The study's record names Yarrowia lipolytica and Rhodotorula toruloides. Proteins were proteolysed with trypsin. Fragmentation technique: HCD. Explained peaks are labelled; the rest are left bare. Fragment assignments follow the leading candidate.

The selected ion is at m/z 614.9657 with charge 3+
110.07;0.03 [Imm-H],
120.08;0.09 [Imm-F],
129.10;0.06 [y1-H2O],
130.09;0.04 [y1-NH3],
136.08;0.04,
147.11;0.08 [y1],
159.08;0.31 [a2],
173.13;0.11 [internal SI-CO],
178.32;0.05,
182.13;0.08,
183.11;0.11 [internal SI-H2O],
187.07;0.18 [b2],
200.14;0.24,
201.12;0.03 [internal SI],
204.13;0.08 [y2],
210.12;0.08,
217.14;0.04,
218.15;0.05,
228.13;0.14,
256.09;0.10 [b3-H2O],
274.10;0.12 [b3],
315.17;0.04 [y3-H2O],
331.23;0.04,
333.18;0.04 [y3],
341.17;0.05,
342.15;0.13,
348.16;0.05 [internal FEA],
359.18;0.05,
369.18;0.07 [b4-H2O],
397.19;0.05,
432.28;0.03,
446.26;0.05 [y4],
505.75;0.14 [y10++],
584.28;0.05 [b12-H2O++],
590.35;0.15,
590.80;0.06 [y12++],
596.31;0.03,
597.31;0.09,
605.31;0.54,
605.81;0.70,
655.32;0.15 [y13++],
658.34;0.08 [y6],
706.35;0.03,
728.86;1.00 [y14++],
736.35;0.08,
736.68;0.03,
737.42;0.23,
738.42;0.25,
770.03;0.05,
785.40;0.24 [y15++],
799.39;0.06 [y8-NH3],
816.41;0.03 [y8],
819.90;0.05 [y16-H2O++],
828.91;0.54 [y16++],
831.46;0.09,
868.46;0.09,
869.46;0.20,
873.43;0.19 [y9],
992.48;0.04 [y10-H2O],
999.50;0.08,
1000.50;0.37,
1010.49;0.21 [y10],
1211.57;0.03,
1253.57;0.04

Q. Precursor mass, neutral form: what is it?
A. 1841.875 Da, found by subtracting 1.00728 from the m/z and multiplying the difference by 3.

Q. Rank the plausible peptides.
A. DASIFEAVHGSAPDIEGK (99%)
Looks chimeric with: QVMMFSATLAK/2 at m/z 613.82, with 218.15: y2, 228.13: b2, 331.23: y3, 359.18: b3, 432.28: y4, 590.35: y6, 737.42: y7, 868.46: y8, 999.50: y9